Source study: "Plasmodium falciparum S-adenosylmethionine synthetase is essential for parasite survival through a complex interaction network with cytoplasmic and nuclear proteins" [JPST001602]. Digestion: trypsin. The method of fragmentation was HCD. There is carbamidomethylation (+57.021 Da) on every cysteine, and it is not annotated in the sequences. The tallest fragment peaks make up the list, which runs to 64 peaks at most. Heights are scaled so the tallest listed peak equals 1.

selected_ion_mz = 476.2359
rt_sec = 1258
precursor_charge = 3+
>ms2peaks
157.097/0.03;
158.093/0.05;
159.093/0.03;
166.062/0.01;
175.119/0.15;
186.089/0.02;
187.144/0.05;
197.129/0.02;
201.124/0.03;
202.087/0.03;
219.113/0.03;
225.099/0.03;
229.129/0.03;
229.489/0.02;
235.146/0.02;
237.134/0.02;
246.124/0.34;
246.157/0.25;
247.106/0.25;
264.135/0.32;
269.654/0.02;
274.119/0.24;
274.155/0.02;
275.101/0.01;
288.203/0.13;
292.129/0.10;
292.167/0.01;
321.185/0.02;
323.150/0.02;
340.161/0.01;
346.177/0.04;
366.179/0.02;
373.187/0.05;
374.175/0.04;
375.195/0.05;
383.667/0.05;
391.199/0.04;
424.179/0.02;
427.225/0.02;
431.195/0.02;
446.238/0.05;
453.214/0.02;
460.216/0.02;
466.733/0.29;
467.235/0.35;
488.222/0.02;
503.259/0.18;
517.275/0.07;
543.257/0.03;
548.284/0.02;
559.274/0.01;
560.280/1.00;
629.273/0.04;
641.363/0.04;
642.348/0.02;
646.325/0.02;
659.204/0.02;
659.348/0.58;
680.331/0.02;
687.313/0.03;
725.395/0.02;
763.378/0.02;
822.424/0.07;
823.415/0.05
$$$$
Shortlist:
1) DLHSLNTENDIR	strong
Precursor error: +0.7 ppm
Explained intensity: 10%
Cleavages seen: 7 of 11
Observed mass: 1425.686 Da
What each peak is: 175.119: y1, 288.203: y2, 517.275: y4, 646.325: y5, 366.179: b3, 453.214: b4, 680.331: b6, 391.199: b7^2+, 158.093: y1-17, 548.284: b5-18, 763.378: b7-18, 201.124: a2